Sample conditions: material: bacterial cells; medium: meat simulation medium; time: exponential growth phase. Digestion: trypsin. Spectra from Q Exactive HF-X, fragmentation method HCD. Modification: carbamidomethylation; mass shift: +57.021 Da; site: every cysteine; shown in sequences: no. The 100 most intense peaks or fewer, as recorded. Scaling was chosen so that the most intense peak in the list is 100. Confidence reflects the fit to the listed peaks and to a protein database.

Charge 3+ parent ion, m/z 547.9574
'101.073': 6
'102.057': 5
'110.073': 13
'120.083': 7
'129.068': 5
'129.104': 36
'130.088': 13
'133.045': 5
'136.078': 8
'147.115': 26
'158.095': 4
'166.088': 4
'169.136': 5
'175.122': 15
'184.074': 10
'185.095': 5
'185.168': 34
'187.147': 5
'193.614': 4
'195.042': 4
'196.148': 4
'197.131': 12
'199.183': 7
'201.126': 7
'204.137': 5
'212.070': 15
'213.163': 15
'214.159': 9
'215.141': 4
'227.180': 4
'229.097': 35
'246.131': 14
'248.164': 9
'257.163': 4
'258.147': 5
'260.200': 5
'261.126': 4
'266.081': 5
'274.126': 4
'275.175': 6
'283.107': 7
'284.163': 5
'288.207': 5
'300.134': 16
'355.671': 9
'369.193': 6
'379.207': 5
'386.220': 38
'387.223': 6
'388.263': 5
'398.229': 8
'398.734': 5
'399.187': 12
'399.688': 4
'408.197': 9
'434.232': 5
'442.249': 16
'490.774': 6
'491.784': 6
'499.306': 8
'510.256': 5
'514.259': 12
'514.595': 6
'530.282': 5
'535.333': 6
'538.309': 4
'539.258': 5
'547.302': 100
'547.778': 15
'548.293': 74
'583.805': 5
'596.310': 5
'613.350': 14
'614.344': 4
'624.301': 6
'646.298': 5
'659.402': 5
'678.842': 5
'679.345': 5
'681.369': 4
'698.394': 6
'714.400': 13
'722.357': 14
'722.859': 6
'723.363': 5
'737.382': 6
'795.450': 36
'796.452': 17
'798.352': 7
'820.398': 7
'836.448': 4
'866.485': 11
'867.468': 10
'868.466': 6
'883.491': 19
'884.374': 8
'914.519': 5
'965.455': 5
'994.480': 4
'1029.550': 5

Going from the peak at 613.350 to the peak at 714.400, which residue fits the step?
Difference 101.050, in line with threonine (T) (residue mass 101.048).

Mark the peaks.
y1 +R: 175.122
y3 +PN: 386.220
y3++: 193.614
y4 +L: 499.306
y5 +N: 613.350
y6 +T: 714.400
y8 +SL: 914.519
y9 +D: 1029.550
y10++ +H: 583.805
b7++: 408.197
y1-NH3: 158.095
y3-NH3: 369.193
b6-H2O++: 355.671
b7-NH3: 798.352
b7-H2O++: 399.187
a1: 101.073
a2: 214.159
imm. H: 110.073
imm. Y: 136.078
y3 isotope: 387.223
b7-H2O++ isotope: 399.688

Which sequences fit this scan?
QIAYHDSLTNLPNR
Match confidence: almost certain, 99%
Apparently also in the isolation window: NNAPYFIQK (2+), giving y1 147.115, b2 229.097, y2 275.175, b3 300.134, y3 388.263, y4 535.333, y5 698.394, y6 795.450, y7 866.485